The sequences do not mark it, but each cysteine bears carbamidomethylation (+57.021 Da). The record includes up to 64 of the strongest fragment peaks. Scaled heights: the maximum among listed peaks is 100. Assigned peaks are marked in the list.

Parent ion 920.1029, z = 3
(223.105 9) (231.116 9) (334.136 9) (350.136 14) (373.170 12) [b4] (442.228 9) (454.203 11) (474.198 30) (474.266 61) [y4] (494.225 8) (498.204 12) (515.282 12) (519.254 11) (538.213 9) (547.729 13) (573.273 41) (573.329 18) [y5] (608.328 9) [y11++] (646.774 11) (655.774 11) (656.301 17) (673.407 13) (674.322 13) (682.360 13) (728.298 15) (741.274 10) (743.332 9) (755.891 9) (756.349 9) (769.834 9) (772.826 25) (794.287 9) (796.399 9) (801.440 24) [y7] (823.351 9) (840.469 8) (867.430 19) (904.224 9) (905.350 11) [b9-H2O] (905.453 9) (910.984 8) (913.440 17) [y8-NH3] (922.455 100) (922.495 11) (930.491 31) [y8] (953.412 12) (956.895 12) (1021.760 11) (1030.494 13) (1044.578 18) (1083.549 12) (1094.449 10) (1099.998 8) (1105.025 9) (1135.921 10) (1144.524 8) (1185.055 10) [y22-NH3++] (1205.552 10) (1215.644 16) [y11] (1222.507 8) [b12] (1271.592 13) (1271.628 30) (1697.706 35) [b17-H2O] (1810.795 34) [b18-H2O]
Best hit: TVGDMSCTAAVESYAATIEEVVGEIR
Assignment confidence: good
Modifications: only the fixed ones
Intensity explained: 28%
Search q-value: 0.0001
Residues whose order the peaks leave open: T1-D4, M5-E12, S13-A15, A16-I18, E20-V21, G23-R26

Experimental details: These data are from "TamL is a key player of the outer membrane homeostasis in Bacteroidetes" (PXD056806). The sample originates from Flavobacterium johnsoniae. The sample: medium: CYE medium. enzyme=trypsin. Data were collected on timsTOF Pro.